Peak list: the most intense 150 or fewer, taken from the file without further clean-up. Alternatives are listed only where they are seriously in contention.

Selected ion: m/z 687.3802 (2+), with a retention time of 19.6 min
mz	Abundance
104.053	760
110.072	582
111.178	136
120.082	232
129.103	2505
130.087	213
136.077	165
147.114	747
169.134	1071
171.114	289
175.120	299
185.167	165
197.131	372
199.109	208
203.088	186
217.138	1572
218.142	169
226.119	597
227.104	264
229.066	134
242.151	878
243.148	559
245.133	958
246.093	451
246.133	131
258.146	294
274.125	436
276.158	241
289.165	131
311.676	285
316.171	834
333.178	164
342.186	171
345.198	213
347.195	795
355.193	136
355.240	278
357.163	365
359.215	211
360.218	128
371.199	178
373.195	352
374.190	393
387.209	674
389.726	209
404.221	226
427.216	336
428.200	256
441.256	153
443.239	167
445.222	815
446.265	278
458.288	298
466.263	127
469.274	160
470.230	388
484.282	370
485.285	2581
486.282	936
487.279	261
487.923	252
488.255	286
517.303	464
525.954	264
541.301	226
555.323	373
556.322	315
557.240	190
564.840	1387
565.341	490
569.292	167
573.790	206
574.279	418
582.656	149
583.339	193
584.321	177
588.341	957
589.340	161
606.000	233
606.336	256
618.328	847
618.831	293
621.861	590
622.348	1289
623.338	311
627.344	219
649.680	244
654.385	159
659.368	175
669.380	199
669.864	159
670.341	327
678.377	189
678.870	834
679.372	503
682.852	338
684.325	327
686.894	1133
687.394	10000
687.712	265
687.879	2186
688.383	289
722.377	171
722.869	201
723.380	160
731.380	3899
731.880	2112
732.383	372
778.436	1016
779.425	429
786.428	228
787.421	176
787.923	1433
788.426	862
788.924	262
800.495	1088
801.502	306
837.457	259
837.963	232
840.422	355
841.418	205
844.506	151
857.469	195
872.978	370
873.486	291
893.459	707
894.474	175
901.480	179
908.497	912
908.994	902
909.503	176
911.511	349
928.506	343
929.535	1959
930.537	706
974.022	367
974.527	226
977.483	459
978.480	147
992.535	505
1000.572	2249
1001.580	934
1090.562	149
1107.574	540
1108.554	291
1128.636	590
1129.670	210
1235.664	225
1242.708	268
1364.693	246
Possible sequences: {"MNKAELVAAVAEK": "99%"}
PTMs: none | Theoretical neutral mass: 1372.7384 Da | Intensity explained: 29% | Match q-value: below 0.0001 | From protein: Bacterial DNA-binding protein (DEACI_0534, A0A8S0X396) | Residues: 1-13 | Species: Acididesulfobacillus acetoxydans | Observed mass: 1372.746 Da | Residues the ladder does not order: L6-V7
Fragment assignments:
147.114 → y1
276.158 → y2
347.195 → y3
446.265 → y4
517.303 → y5
588.341 → y6
800.495 → y8
929.535 → y9
1000.572 → y10
564.840 → y11++
1242.708 → y12
621.861 → y12++
246.093 → b2
374.190 → b3
445.222 → b4
574.279 → b5
786.428 → b7
857.469 → b8
928.506 → b9
129.103 → y1-H2O
130.087 → y1-NH3
258.146 → y2-H2O
229.066 → b2-NH3
357.163 → b3-NH3
427.216 → b4-H2O
428.200 → b4-NH3
557.240 → b5-NH3
541.301 → b11-NH3++
678.377 → prec-H2O++
678.870 → prec-NH3++
242.151 → int. VAA
355.240 → int. LVAA
371.199 → int. AVAE
104.053 → imm. M
565.341 → y11++ iso1
589.340 → y6 iso1
679.372 → prec-NH3++ iso1
801.502 → y8 iso1
930.537 → y9 iso1
1001.580 → y10 iso1
Likely co-fragmented peptide: IMAAVLPEKDVDGVHPVNR, charge 3, m/z 687.37; its peaks: y1 175.120, b2 245.133, y2 289.165, b3 316.171, b4 387.209, y4 485.285, b5 486.282, y5 622.348, y7 778.436, y9 992.535, y11 1235.664

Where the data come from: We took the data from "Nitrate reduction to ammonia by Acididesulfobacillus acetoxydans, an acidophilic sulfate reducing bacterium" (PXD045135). The sample analysed here came from Acididesulfobacillus acetoxydans. Conditions of this sample: strain: DSM 29876; material: cells; medium: anoxic basal medium with glycerol and yeast extract; time: mid-exponential phase; treatment: nitrate as electron acceptor (20 mM nitrate). Digestion protease: trypsin. Peptides were fragmented with HCD and the spectra were recorded on Orbitrap Exploris 480.